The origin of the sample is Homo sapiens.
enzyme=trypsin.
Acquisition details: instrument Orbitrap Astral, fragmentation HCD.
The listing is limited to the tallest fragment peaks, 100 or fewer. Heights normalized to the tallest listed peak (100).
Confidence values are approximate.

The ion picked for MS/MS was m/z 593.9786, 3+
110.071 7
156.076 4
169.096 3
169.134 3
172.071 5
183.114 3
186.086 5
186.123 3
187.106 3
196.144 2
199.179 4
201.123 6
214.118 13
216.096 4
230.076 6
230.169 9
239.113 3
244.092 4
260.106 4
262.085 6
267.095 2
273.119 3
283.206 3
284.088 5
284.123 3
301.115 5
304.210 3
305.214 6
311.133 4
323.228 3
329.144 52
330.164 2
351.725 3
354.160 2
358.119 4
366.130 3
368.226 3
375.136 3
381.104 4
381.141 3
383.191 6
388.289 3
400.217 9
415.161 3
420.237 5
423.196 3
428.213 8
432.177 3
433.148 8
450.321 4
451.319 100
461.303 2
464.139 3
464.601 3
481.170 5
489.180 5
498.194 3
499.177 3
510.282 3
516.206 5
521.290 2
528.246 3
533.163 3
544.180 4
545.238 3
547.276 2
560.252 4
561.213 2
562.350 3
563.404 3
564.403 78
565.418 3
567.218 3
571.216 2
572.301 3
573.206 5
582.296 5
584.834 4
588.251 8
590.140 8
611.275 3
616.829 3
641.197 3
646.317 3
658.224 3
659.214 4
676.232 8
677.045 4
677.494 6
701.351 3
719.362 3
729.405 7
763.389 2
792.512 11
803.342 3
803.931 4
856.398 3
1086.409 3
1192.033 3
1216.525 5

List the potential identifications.
VNDVC(+57.02)TNGQDLIK(+304.21), 99%

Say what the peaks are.
y1+ = 451.319, y2+ = 564.403, b3+ = 329.144, b2+ = 214.118, y4+ = 792.512, a4+ = 400.217, int. C(+57.02)TNG = 433.148, b5+ = 588.251, b4+ = 428.213, cleaved tag = 305.214, y3+ = 677.494, int. ND = 230.076, int. C(+57.02)T = 262.085, int. NG = 172.071, int. GQD = 301.115, int. GQ = 186.086, b11+ = 1216.525, int. QD = 244.092, int. VC(+57.02) = 260.106, int. TN = 216.096, b3-H2O+ = 311.133, a5+ = 560.252, int. DVC(+57.02) = 375.136, int. TNG = 273.119, a2+ = 186.123, b10-NH3+ = 1086.409, b7+ = 803.342, b5-NH3+ = 571.216

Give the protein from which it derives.
Spectrin alpha chain, non-erythrocytic 1 (SPTAN1, Q13813), residues 1926 to 1938.

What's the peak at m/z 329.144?
It is b3+ at m/z 329.144: the first 3 residues (VND), charge 1+.

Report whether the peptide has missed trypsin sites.
Count: 0.